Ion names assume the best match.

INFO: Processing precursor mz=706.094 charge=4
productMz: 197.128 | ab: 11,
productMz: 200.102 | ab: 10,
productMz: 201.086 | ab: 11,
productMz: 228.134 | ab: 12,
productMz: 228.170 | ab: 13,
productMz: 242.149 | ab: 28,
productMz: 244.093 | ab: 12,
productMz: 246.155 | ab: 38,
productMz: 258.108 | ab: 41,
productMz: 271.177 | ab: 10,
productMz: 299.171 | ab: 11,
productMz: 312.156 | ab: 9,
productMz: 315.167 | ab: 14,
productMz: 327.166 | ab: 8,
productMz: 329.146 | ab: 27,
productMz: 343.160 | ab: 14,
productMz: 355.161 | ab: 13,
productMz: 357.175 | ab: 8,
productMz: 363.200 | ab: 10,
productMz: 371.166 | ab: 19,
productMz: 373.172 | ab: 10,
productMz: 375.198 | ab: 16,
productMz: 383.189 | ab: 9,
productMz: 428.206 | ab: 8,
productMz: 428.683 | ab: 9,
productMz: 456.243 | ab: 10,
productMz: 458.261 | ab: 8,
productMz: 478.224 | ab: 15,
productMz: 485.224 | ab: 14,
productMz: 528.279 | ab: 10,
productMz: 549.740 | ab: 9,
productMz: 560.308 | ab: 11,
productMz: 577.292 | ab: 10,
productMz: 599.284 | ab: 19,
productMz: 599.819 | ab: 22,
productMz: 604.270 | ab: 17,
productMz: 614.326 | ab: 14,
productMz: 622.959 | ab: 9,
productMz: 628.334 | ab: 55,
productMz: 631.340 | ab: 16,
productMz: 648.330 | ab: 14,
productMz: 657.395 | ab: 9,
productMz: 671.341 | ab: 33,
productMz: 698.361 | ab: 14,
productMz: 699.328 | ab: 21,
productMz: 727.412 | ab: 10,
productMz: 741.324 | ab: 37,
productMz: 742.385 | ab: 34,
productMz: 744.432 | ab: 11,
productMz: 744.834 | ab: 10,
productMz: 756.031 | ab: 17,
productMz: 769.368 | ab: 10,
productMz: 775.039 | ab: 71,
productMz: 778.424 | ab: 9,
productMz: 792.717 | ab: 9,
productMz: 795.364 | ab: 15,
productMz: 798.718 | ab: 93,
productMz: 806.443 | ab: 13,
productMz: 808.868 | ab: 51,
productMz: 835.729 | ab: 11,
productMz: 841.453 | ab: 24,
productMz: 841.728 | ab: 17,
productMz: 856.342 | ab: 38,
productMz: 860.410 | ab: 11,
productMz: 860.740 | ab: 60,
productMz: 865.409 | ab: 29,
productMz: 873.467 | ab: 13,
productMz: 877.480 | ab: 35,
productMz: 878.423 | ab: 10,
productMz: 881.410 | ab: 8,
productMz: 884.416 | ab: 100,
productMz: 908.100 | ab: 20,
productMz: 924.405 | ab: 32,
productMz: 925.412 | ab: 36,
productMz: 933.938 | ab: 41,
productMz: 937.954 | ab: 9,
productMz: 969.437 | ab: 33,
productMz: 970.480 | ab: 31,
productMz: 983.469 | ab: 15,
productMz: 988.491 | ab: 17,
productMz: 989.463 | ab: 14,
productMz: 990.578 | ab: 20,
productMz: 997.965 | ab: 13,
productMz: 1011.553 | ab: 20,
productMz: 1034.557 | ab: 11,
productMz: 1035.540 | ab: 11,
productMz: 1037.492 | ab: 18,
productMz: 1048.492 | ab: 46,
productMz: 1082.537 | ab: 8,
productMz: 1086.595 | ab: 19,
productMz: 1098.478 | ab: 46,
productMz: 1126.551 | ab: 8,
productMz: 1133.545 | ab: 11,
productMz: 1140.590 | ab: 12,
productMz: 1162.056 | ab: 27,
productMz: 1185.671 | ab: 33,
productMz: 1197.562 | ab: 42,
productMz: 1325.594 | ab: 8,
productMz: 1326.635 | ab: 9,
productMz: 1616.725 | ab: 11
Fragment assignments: 246.16 = y2, 375.20 = y3, 604.27 = y5, 741.32 = y6, 371.17 = y6^2, 428.68 = y7^2, 969.44 = y8, 485.22 = y8^2, 1098.48 = y9, 549.74 = y9^2, 599.28 = y10^2, 1325.59 = y11, 744.83 = y12^2, 1616.73 = y14, 808.87 = y14^2, 865.41 = y15^2, 933.94 = y16^2, 622.96 = y16^3, 997.97 = y17^2, 1048.49 = y18^2, 699.33 = y18^3, 1133.55 = y20^2, 756.03 = y20^3, 1162.06 = y21^2, 775.04 = y21^3, 798.72 = y22^3, 841.73 = y23^3, 860.74 = y24^3, 884.42 = y25^3, 908.10 = y26^3, 242.15 = b3, 299.17 = b4, 989.46 = y17-17^2, 271.18 = a4, 200.10 = int(AAG), 201.09 = int(EA), 228.13 = int(QV), 258.11 = int(AGE), 329.15 = int(AAGE), 357.18 = int(QVE)
Top candidate: VAAGEAGGITQHIGAYQVEIDHNDEAR (0.99)
PTMs: none
Monoisotopic mass: 2820.3427 Da
Cleavages seen: 22 of 26
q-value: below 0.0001
Neutral mass: 2820.347 Da

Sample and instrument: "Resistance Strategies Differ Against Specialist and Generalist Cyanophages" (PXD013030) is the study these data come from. Recorded for this sample: organism: Synechococcus; treatment: cyanophage infection. The protease here was trypsin. Instrument and fragmentation method: Q Exactive, HCD.